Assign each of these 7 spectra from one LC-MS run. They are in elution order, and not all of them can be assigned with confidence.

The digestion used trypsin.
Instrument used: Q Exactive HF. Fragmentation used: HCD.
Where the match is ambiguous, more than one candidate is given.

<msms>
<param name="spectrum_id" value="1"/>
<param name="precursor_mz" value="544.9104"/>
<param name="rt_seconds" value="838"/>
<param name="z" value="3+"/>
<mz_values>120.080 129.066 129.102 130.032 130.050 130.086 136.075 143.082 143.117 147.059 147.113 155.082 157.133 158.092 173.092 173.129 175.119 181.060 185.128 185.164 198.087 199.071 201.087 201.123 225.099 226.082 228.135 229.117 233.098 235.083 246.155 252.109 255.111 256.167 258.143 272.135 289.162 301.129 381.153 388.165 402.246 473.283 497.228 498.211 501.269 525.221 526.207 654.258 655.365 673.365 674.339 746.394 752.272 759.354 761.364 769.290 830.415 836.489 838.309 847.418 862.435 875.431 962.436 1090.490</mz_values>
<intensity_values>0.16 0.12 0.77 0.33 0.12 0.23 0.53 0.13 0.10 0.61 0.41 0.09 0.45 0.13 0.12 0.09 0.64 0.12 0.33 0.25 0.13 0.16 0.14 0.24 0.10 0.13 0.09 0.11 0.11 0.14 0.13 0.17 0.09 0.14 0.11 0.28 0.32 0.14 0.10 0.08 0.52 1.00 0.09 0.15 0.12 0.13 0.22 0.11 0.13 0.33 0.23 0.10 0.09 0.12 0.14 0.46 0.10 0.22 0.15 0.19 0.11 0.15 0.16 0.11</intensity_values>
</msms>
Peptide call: QNYHQDC(+71.04)EAAINR (likely)
Assigned peaks:
473.28,y4+
175.12,y1+
136.08,imm. Y
402.25,y3+
769.29,b6-NH3+
157.13,internal AI-CO
673.37,y6+
185.13,internal AI
289.16,y2+
272.14,y2-NH3+
526.21,b4-NH3+
962.44,y8+
301.13,internal YH
256.17,internal AAI
201.09,internal EA
158.09,y1-NH3+
143.08,internal AA
226.08,b2-NH3+
525.22,b4-H2O+
173.09,internal EA-CO
1090.49,y9+
654.26,b5-NH3+
225.10,b2-H2O+
381.15,internal HQD
228.14,internal IN
388.17,b3-H2O+

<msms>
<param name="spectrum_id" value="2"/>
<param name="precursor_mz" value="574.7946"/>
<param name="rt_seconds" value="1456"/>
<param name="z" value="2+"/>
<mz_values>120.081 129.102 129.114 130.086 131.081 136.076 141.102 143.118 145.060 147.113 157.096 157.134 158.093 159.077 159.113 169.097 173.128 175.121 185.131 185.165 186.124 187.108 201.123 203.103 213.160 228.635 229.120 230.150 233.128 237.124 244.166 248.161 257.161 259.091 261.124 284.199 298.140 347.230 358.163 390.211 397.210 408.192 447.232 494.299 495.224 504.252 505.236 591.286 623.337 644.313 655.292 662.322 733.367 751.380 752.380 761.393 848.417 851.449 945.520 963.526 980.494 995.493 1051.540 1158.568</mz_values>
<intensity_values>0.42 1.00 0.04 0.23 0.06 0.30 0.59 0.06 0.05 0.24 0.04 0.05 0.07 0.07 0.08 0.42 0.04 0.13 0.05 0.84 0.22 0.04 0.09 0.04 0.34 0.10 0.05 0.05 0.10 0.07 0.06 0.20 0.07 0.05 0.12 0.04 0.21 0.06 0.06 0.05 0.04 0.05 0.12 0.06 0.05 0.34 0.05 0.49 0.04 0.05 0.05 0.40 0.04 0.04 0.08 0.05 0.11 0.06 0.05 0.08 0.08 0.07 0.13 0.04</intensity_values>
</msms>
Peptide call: PAEVEEFVTK (near certain)
Calculated monoisotopic mass: 1147.5761 Da | Order taken from the database: none
Assigned peaks:
129.10,y1-H2O+
141.10,a2+
120.08,imm. F
169.10,b2+
147.11,y1+
130.09,y1-NH3+
298.14,b3+
248.16,y2+
1051.54,y9+
752.38,y6+
980.49,y8+
851.45,y7+
347.23,y3+
358.16,internal EVE
494.30,y4+
655.29,b6+
230.15,y2-H2O+
397.21,b4+
623.34,y5+

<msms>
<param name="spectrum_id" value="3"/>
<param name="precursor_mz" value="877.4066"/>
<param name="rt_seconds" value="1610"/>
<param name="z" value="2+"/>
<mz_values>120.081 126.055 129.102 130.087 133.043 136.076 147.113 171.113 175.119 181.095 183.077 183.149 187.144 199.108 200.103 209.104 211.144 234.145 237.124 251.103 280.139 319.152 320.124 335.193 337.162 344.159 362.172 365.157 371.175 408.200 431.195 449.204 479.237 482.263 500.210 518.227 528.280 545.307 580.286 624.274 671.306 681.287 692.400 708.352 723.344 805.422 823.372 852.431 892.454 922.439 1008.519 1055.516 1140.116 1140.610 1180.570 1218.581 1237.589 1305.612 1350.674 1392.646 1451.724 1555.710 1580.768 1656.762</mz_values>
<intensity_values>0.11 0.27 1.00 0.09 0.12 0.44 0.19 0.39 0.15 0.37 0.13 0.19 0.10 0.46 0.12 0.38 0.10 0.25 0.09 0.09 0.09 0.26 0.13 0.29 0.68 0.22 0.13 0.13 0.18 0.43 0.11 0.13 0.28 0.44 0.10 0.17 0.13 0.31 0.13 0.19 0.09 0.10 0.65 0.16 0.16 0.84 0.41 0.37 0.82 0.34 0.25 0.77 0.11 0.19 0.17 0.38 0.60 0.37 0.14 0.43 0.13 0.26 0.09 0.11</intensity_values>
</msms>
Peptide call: PTYSSYYSPYPSVSR (near certain)
Calculated monoisotopic mass: 1752.7995 Da | Order taken from the database: P9-Y10, P11-S14
Assigned peaks:
805.42,y7+
892.45,y8+
1055.52,y9+
199.11,b2+
136.08,imm. Y
1392.65,y12+
171.11,a2+
1218.58,y10+
1305.61,y11+
181.10,b2-H2O+
545.31,y5+
1555.71,y13+
344.16,b3-H2O+
518.23,b5-H2O+
175.12,y1+
528.28,y5-NH3+
362.17,b3+
449.20,b4+
1656.76,y14+
431.20,b4-H2O+
681.29,b6-H2O+
251.10,internal YS

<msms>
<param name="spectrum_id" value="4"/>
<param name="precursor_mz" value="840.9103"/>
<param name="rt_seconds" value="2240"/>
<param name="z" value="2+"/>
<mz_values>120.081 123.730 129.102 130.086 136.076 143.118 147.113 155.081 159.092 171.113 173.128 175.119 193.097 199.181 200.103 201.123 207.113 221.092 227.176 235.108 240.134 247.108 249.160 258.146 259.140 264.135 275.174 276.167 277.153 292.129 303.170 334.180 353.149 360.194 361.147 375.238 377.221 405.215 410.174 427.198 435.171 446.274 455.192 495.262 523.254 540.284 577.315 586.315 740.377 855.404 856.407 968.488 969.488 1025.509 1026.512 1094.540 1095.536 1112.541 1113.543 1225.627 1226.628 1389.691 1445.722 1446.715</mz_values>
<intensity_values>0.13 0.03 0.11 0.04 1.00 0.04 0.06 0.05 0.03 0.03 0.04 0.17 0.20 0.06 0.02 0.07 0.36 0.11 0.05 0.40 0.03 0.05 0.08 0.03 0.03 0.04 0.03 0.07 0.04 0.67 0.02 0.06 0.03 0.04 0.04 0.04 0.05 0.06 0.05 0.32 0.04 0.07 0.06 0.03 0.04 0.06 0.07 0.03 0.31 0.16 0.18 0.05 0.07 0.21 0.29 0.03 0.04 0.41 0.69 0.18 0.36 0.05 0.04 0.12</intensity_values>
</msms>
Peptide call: YAGYLSGIDYMAVTR via the M+1 peak (near certain)
Calculated monoisotopic mass: 1678.8025 Da | Order taken from the database: Y1-A2
Assigned peaks:
136.08,imm. Y
1113.54,y10+ isotope
292.13,b3+
1112.54,y10+
235.11,b2+
1226.63,y11+ isotope
207.11,a2+
427.20,a4+
740.38,y6+
1026.51,y9+ isotope
1025.51,y9+
193.10,internal GY-CO
1225.63,y11+
856.41,y7+ isotope
175.12,y1+
855.40,y7+
1446.72,y13+ isotope
221.09,internal GY
249.16,internal YL-CO
969.49,y8+ isotope
276.17,y2+
577.32,y5+
446.27,y4+
201.12,internal LS
455.19,b4+
405.22,internal AGYL
968.49,y8+
277.15,internal YL
375.24,y3+
1095.54,y10-H2O+ isotope
1445.72,y13+
264.14,a3+
173.13,internal LS-CO
143.12,internal GI-CO
240.13,internal LSG-H2O
259.14,y2-NH3+
171.11,internal GI
1094.54,y10-H2O+
258.15,internal LSG

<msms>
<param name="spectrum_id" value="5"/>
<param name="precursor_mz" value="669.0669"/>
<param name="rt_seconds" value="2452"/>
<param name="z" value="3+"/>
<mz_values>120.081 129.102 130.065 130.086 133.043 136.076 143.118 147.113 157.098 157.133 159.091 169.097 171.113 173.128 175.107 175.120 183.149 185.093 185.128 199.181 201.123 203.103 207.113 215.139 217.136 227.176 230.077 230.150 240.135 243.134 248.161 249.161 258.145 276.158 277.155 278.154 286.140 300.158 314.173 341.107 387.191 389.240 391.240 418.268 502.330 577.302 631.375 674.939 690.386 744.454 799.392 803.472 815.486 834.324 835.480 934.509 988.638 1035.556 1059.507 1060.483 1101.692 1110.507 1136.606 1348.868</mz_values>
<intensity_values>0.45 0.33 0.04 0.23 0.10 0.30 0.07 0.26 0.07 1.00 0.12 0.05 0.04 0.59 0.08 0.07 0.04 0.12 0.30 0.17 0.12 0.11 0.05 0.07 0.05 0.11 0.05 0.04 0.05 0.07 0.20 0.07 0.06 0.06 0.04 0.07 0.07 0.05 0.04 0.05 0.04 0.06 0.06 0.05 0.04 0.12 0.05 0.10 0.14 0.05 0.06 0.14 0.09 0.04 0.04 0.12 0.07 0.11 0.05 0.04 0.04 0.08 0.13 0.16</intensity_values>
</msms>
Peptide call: AIEDGGLPAVARPILLGITK via the M+1 peak (very likely)
Calculated monoisotopic mass: 2003.1779 Da | Order taken from the database: A1-I2, D4-L7, P8-L16, G17-I18
Assigned peaks:
157.13,a2+
129.10,y1-H2O+
185.13,b2+
147.11,y1+
130.09,y1-NH3+
248.16,y2+
1348.87,y13+
201.12,y4-NH3++
674.94,y13++
418.27,y4+
230.08,internal DGG
230.15,y2-H2O+
314.17,b3+

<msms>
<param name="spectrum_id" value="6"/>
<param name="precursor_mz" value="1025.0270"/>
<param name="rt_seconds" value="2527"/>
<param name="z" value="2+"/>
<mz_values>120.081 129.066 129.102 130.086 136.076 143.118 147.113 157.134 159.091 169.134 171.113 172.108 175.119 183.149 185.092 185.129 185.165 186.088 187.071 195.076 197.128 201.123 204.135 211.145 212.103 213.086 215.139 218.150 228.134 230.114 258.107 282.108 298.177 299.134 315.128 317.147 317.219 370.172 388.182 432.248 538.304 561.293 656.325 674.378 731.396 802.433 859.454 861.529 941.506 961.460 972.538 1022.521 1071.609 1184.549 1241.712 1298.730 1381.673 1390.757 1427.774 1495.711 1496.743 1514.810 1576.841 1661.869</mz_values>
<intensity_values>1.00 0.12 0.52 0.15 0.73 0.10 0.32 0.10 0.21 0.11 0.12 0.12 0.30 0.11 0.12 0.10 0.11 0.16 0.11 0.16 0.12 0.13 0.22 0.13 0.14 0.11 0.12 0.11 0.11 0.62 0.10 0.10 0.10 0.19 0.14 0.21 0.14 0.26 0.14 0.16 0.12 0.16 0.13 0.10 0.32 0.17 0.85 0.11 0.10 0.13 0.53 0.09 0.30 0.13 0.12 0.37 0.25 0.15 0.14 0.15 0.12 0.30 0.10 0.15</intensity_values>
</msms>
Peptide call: AGEGRWGTEELAFNVVLAK via the M+2 peak (toss-up); AGEGRWGTEELAFN(+0.98)VVLAK via the M+1 peak (long shot)
Deamidation and a 13C precursor both add about 1 Da.
Assigned peaks under the best match:
120.08,imm. F
230.11,a3+
129.10,y1-H2O+
147.11,y1+
159.09,imm. W
130.09,y1-NH3+
1390.76,y13+
315.13,b4+
201.12,y2-NH3+
129.07,b2+
218.15,y2+
861.53,y8+
1576.84,y14+
258.11,b3+

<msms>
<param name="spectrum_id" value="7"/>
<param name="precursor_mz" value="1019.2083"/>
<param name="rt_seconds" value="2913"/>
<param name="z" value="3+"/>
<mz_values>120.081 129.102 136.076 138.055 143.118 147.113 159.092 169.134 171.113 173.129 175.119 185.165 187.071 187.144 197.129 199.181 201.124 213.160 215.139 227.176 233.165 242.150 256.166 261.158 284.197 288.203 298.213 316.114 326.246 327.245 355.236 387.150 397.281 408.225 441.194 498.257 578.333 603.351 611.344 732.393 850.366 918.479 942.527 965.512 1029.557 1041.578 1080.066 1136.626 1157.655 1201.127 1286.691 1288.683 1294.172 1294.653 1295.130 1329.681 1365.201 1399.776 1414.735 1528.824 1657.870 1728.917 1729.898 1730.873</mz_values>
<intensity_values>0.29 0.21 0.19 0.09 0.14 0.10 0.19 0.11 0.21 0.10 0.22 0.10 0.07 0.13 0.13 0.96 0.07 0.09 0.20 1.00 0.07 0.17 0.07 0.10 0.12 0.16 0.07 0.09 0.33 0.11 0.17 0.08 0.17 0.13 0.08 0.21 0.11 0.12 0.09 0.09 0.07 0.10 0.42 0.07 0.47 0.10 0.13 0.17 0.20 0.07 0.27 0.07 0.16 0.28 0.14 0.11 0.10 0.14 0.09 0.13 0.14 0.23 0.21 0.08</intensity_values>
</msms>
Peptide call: LIVAAGEEITESIAEEIEKSPIESVEIR via the M+1 peak (near certain)
Calculated monoisotopic mass: 3053.6020 Da | Order taken from the database: G6-E7, E8-I9, T10-I13, P21-I22, S24-E26
Assigned peaks:
227.18,b2+
199.18,a2+
1029.56,y9+
942.53,y8+
326.25,b3+
1286.69,y11+
1728.92,y15+
175.12,y1+
171.11,internal VA
215.14,internal IT
1157.66,y10+
397.28,b4+
355.24,internal IVAA
242.15,internal VAA
1294.17,y23++
288.20,y2+
1399.78,y12+
143.12,internal VA-CO
1657.87,y14+
1528.82,y13+
1080.07,y19++
197.13,internal IT-H2O
187.14,internal IT-CO
603.35,y5+
284.20,internal IVA
1329.68,y24++
185.17,internal IV-CO
1365.20,y25++
173.13,internal SI-CO
316.11,internal GEE
213.16,internal IV
1414.74,y26++
732.39,y6+
387.15,internal AGEE
187.07,internal GE
201.12,internal SI
1201.13,y21++